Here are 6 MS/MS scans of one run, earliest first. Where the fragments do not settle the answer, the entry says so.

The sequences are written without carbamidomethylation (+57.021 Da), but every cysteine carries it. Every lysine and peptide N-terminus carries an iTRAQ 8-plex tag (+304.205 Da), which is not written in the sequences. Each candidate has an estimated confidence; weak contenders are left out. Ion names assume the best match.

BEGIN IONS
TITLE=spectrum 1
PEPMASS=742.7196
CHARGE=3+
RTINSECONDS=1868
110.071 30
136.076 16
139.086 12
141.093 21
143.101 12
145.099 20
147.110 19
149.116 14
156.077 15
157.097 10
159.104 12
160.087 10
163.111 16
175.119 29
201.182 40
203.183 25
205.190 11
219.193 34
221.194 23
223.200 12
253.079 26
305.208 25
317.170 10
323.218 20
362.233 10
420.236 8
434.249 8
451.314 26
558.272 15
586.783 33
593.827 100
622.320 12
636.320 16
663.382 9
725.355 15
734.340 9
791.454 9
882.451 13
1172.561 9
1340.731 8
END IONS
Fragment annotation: 586.783 [b8²⁺] | 451.314 [y1] | 136.076 [imm(Y)] | 636.320 [b9²⁺] | 558.272 [b7²⁺] | 791.454 [y5-CH4SO] | 1172.561 [b8]
Rank 1: RFDYGGDGVVGAEM[Oxidation]K via the M+1 peak (likely)
Observed mass: 2225.137 Da (M+1 peak)

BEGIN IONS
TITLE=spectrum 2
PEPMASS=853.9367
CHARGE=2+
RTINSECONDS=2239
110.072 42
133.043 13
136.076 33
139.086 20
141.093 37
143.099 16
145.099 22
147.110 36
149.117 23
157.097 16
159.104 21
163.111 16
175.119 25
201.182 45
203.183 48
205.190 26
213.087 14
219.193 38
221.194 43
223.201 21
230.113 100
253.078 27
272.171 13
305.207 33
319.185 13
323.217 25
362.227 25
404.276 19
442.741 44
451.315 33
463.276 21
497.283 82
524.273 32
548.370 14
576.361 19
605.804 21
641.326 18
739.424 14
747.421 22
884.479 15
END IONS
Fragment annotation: 230.113 [y2] | 110.072 [imm(H)] | 136.076 [imm(Y)] | 524.273 [b6²⁺] | 747.421 [b4] | 605.804 [b7²⁺] | 404.276 [b1] | 641.326 [b8²⁺] | 884.479 [b5] | 213.087 [y2-NH3]
Rank 1: VEVDHYYAPVPN (near certain)
Bonds covered: 7 of 11; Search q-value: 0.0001; Protein: Putative methyltransferase-like protein 7A (C7M84_007914, A0A423TB59); Observed mass: 1705.859 Da; Order not shown by the fragments: E2-D4, P9-V10, P11-N12

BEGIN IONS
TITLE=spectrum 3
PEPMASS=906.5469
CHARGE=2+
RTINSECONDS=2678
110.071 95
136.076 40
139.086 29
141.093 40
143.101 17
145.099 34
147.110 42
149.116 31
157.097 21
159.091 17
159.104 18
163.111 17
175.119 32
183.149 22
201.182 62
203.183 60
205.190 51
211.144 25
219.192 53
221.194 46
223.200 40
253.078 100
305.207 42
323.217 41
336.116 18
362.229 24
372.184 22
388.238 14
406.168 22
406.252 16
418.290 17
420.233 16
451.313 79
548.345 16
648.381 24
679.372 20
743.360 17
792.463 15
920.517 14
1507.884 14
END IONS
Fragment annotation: no assignments
Rank 1: unknown
Observed mass: 1811.079 Da

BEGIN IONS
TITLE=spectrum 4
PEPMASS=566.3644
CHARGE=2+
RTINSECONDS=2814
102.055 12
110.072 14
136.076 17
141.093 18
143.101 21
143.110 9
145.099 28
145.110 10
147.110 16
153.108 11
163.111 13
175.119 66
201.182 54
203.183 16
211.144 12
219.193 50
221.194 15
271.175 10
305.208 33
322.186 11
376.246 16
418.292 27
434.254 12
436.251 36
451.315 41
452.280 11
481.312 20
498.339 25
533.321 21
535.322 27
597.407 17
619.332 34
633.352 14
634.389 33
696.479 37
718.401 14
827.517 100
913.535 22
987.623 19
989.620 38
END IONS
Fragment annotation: 175.119 [y1] | 696.479 [y6] | 436.251 [b1] | 634.389 [b3] | 535.322 [b2] | 498.339 [y4] | 481.312 [y4-NH3] | 597.407 [y5] | 271.175 [y2-NH3]
Rank 1: MVVPLLR (very likely)
Bonds covered: 4 of 6; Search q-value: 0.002; Protein: Twinfilin (C7M84_013451, A0A3R7M6G1); Observed mass: 1130.714 Da; Order not shown by the fragments: P4-L6

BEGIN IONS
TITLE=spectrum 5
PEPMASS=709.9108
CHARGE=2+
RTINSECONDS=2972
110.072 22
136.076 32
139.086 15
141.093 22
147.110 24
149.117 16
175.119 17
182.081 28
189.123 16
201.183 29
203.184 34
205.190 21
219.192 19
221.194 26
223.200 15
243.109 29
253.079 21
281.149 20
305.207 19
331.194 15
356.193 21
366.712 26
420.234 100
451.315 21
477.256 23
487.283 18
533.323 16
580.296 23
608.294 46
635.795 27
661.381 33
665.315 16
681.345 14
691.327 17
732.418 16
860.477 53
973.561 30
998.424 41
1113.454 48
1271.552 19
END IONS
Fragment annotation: 860.477 [b5] | 661.381 [b3] | 973.561 [b6] | 189.123 [y2] | 732.418 [b4] | 533.323 [b2]
Rank 1: DIQAQLVASGI (near certain)
Bonds covered: 6 of 10; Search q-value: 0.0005; Protein: VWFA domain-containing protein (C7M84_015310, A0A423SR26); Observed mass: 1417.807 Da; Order not shown by the fragments: D1-I2, V7-S9, G10-I11

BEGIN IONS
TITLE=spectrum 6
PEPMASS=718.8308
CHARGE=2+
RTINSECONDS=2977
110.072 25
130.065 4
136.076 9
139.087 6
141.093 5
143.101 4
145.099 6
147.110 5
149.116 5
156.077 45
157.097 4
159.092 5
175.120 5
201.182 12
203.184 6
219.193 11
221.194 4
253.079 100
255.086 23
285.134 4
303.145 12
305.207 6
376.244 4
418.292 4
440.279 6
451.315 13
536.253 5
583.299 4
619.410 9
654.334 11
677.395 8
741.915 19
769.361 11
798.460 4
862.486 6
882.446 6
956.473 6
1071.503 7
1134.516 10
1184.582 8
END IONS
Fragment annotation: 156.077 [y1] | 110.072 [imm(H)] | 303.145 [y2] | 769.361 [y8-H2O] | 1134.516 [b9] | 285.134 [y2-H2O]
Rank 1: DDDGGLAADFH (long shot)
Observed mass: 1435.647 Da

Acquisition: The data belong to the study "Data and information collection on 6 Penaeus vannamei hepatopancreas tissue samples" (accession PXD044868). The origin of the sample is Penaeus vannamei. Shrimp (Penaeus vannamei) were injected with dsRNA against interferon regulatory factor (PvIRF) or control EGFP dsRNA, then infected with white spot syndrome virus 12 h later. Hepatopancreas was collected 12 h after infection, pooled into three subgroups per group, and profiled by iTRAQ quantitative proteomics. The sample: material: hepatopancreas; treatment: white spot syndrome virus infection; time: 12 h post infection. Protease: trypsin. Data were collected on Q Exactive HF.